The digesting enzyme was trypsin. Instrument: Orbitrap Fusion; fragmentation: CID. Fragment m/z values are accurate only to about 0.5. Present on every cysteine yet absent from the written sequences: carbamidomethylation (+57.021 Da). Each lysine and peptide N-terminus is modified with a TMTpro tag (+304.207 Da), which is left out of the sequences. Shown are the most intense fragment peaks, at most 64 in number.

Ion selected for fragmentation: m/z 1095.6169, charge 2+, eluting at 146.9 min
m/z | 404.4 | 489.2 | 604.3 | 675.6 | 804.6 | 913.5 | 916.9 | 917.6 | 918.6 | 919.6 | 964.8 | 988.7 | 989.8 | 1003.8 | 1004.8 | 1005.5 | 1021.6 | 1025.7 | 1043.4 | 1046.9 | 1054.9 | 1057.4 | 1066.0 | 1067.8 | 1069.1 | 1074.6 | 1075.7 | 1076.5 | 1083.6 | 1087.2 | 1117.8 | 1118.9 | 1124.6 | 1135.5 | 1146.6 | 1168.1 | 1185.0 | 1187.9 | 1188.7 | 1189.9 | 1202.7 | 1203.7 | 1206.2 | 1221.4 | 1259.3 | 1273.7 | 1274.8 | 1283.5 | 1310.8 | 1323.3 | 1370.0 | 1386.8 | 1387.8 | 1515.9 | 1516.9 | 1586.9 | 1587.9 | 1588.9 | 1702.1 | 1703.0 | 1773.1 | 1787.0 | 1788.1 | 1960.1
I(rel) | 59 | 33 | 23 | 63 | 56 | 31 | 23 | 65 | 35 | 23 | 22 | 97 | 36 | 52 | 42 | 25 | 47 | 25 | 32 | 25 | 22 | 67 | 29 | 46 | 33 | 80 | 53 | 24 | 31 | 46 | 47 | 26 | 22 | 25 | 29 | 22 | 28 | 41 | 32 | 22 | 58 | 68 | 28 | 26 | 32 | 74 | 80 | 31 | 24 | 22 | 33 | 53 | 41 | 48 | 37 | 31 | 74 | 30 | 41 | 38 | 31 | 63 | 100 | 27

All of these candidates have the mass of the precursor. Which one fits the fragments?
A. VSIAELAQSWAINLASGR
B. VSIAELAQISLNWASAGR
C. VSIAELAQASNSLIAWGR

Final answer: C, VSIAELAQASNSLIAWGR.

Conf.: secure, 99%
Interpreted peaks: 988.7: b7, 1274.8: b10, 1074.6: y10, 1273.7: y12, 917.6: b6, 675.6: b4, 1787.0: y17, 404.4: b1, 1202.7: y11, 804.6: b5, 1386.8: y13, 1075.7: y10 M+1, 1003.8: y9, 1515.9: y14, 1004.8: y9 M+1, 1702.1: b14, 1387.8: y13 M+1, 1703.0: b14 M+1, 1516.9: y14 M+1, 989.8: b7 M+1, 918.6: b6 M+1, 489.2: y4, 1586.9: y15, 1773.1: b15, 604.3: b3